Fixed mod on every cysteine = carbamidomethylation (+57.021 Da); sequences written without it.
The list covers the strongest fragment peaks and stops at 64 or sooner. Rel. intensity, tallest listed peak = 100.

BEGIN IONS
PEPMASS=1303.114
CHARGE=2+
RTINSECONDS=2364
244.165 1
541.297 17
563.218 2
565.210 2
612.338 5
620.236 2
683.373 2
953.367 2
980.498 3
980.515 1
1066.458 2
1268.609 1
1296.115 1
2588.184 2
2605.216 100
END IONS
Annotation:
mz,ion
244.165,y2 +PK
541.297,y5 +PAE
612.338,y6 +A
683.373,y7 +A
980.498,y10 +PEA
1268.609,y13 +SSN
563.218,b5
620.236,b6 +G
953.367,b9 +FDA
1066.458,b10 +L
2605.216,precursor
Leading candidate: M(+15.99)TDAQGFDALASLSSNPEAAAPAEPK
Estimated confidence: 90%
Mods: oxidation on M1 | Chemical formula: C110H173N29O42S | Share of listed intensity explained: 96% | Bond coverage: 10 of 25 | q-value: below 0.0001 | Protein match: Small ribosomal subunit protein uS9 (rpsI, B8H554) | Taxon: Caulobacter vibrioides

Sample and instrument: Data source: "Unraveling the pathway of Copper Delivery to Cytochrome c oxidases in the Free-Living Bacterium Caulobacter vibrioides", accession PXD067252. The sample material stems from Caulobacter vibrioides NA1000. Sample details: strain: NA1000; material: whole cells. The peptides result from digestion with trypsin. The data come from timsTOF Pro.